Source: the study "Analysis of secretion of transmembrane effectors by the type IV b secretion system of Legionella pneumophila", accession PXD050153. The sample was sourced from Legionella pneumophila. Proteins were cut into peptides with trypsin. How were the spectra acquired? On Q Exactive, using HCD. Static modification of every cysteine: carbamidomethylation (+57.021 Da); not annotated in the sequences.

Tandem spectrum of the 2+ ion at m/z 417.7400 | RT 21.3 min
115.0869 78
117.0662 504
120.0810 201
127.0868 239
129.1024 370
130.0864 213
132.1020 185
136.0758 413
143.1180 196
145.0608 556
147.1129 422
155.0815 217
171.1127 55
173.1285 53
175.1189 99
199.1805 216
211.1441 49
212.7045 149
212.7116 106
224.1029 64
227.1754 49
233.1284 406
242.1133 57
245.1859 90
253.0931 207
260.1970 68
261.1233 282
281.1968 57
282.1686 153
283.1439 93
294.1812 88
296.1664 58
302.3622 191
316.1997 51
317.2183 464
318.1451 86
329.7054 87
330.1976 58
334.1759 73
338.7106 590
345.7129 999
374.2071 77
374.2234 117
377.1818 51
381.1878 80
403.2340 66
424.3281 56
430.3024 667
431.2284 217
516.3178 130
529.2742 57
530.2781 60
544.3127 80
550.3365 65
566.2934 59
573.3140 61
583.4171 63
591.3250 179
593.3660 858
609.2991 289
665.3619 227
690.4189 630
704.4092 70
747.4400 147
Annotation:
147.1129 y(1) +K
260.1970 y(2) +L
317.2183 y(3) +G
430.3024 y(4) +I
593.3660 y(5) +Y
690.4189 y(6) +P
345.7129 y(6)++
747.4400 y(7) +G
374.2234 y(7)++
145.0608 b(2) +SG
242.1133 b(3) +P
129.1024 y(1)-H2O
130.0864 y(1)-NH3
224.1029 b(3)-H2O
117.0662 a(2)
127.0868 int GP-CO
143.1180 int IG-CO
155.0815 int GP
171.1127 int IG
233.1284 int PY-CO
261.1233 int PY
318.1451 int GPY
334.1759 int YIG
374.2071 int PYI
431.2284 int GPYI
544.3127 int PYIGL
136.0758 immonium Y
Proposed sequence: SGPYIGLK
Confidence: 99%
Termini: one end was not made by the enzyme